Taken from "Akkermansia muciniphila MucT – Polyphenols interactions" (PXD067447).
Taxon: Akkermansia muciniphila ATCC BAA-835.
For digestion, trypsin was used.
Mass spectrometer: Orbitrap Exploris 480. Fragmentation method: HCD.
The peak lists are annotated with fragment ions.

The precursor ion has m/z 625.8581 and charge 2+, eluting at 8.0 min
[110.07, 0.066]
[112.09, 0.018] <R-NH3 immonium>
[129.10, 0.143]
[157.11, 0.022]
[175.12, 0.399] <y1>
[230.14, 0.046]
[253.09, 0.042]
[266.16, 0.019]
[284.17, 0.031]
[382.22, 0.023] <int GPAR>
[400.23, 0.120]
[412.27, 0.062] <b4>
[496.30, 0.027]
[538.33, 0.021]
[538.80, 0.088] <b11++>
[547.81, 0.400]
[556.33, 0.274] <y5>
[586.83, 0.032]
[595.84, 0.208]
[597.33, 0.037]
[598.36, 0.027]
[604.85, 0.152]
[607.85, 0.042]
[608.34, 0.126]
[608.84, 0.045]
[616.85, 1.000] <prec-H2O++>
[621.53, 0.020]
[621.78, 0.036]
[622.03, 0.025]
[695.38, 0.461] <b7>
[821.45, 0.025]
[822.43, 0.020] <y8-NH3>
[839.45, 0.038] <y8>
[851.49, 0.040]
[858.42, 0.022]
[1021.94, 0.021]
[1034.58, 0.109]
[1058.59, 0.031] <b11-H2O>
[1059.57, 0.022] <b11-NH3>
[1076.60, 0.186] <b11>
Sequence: AALRPADGPARR
Confidence in the match: 90%
Lower-ranked matches: none
Modifications: none
Formula: C52H91N21O15
Calculated monoisotopic mass: 1249.7004 Da
Precursor error: +1.0 ppm
Explained intensity: 58%
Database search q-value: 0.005
Protein: Biotin/lipoyl attachment domain-containing protein (Amuc_0947, B2UQP4)
Position in protein: 129-140
Taxon: Akkermansia muciniphila
Measured neutral mass: 1249.702 Da